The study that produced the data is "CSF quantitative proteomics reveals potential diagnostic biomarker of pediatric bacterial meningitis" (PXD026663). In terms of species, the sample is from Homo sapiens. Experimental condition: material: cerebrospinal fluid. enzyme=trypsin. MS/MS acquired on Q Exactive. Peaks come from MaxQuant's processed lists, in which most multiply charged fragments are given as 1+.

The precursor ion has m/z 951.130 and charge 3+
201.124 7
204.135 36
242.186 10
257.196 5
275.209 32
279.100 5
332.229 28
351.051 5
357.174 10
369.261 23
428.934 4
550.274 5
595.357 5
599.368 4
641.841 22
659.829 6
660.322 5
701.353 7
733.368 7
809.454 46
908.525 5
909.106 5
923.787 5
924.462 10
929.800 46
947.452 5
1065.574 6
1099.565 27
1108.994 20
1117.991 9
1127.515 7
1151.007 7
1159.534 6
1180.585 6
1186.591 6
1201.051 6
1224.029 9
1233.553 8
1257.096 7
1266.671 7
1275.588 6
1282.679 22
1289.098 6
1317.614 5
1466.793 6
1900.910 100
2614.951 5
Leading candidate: LVRPEVDVM[Oxidation]C[Carbamidomethyl]TAFHDNE[Carbamidomethyl]ETFLKK
Confidence in the match: speculative, 10%
Also possible: LVRPEVDVM[Oxidation]C[Carbamidomethyl]TAFHDNEE[Carbamidomethyl]TFLKK (speculative, 10%); LVRPEVDVM[Oxidation]C[Carbamidomethyl]TAFHDNEETFLKK[Carbamidomethyl] (speculative, 10%); another sequence or form (fair, 70%)
Localization is not certain.
Precursor neutral mass: 2850.368 Da
Peak identities for the leading candidate:
275.209 → y2 +KK
1065.574 → y8
1180.585 → y9 +D
369.261 → b3 +LVR
595.357 → b5 +PE
809.454 → b7 +VD
908.525 → b8 +V
1289.098 → b21^2
257.196 → y2-H2O
1233.553 → y20-NH3^2
1224.029 → b20-NH3^2
929.800 → precursor-CH4SO^3